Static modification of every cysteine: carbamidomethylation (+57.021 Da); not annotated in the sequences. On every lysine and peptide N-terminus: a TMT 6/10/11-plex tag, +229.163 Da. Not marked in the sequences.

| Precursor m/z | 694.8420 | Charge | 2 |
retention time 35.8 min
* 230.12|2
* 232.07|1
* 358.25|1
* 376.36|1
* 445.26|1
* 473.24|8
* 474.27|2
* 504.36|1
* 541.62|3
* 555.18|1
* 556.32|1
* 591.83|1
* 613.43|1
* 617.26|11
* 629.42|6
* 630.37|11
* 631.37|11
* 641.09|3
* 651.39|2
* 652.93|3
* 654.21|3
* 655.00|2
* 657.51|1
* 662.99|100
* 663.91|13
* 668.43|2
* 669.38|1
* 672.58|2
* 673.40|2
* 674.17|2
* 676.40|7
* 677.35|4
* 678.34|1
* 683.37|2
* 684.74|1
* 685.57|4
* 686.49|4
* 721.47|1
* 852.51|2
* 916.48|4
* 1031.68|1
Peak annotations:
ion	m/z
y8	668.43
y10	916.48
b2	473.24
b2 iso1	474.27
y8 iso1	669.38
Assignment: QDM[Oxidation]TPGGGPGAR [uncertain] or QSEEHNM[Oxidation]LR [outside chance]
The fragments do not clearly separate these candidates.

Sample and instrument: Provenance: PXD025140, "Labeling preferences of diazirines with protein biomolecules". The sample was taken from Homo sapiens. Sample details: strain: SK-N-SH; material: cells; extract: streptavidin enrichment of probe-labelled proteins, tryptic peptides; fraction: fraction 2. Protease: trypsin. Instrument used: Orbitrap Fusion. Fragmentation used: CID. Fragments were measured at unit resolution, so match them within 0.5 m/z.